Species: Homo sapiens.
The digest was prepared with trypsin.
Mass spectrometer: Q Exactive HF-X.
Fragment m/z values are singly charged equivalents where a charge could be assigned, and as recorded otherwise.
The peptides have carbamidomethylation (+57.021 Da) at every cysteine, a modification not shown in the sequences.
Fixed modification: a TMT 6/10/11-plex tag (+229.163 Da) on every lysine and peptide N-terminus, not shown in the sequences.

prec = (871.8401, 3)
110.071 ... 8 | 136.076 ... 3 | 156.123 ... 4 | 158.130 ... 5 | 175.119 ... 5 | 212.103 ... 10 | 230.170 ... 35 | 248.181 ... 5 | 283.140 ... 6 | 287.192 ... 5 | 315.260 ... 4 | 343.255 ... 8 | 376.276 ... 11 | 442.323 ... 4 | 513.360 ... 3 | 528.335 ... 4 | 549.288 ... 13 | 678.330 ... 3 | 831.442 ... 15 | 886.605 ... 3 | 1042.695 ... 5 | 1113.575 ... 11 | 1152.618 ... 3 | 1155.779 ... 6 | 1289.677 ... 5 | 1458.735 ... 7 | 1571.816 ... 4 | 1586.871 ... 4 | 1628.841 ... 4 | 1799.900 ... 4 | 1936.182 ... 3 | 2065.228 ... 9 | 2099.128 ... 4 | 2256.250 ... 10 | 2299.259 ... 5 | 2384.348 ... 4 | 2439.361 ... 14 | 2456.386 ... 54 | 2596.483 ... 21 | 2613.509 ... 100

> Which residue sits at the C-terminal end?
Residue: lysine (K).

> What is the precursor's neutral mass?
Taking the proton mass 1.00728 off the m/z and then multiplying by 3 gives 2612.498 Da.

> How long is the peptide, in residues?
Number of residues: 17.

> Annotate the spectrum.
y1 = 376.276; y6 = 886.605; y8 = 1042.695; y9 = 1155.779; y13 = 1936.182; y14 = 2065.228; b1 = 287.192; b3 = 549.288; b4 = 678.330; b8 = 1458.735; b9 = 1571.816; b10 = 1628.841; precursor = 2613.509; Imm-Y = 136.076; intact tag = 230.170

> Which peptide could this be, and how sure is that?
GFDEYMKELGVGIALRK
Certainty: near certain

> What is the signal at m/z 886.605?
Ion: y6. m/z: 886.605. Corresponds to the last 6 residues (GIALRK), charge 1+.

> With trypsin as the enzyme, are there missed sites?
The peptide has 2, after K7 and R16.